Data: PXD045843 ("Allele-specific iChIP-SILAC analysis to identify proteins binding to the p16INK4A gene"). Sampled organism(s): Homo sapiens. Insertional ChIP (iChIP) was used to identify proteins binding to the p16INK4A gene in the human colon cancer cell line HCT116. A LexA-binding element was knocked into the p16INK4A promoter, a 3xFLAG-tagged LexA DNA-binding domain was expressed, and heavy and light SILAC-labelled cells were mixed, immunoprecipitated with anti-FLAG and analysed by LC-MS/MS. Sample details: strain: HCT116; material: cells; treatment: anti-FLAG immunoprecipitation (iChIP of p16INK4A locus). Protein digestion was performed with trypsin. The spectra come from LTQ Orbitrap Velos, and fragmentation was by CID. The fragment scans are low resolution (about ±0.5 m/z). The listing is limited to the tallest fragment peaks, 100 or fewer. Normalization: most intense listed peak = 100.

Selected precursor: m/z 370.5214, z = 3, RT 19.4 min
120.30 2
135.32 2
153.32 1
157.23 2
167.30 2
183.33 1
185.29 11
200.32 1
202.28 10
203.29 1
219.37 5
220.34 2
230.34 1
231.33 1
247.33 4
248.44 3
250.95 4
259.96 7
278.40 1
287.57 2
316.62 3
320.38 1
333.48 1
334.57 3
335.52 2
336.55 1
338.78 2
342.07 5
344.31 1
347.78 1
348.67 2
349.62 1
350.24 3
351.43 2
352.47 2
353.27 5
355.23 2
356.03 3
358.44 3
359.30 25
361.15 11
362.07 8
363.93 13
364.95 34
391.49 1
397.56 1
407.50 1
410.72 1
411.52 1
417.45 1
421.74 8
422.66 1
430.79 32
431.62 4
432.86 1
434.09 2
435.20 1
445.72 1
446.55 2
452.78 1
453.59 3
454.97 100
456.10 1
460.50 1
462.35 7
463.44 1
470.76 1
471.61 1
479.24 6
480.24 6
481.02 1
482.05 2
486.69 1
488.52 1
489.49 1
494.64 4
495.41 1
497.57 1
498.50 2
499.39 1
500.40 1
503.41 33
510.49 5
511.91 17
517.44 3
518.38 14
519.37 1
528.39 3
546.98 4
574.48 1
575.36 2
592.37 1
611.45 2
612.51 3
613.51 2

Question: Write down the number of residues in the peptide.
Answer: Residue count: 9.

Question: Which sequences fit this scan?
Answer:
- SNYNLPMHK[+6.0201], probable

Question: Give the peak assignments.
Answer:
- 185.29: b2-NH3+
- 202.28: b2+
- 454.97: y7++
- 511.91: y8++
- 518.38: y4+
- 519.37: y4+ isotope

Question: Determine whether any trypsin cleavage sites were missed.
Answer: Missed cleavages: none.

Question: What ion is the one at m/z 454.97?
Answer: The peak at m/z 454.97 is assigned to y7++, which represents the last 7 residues (YNLPMHK), charge 2+.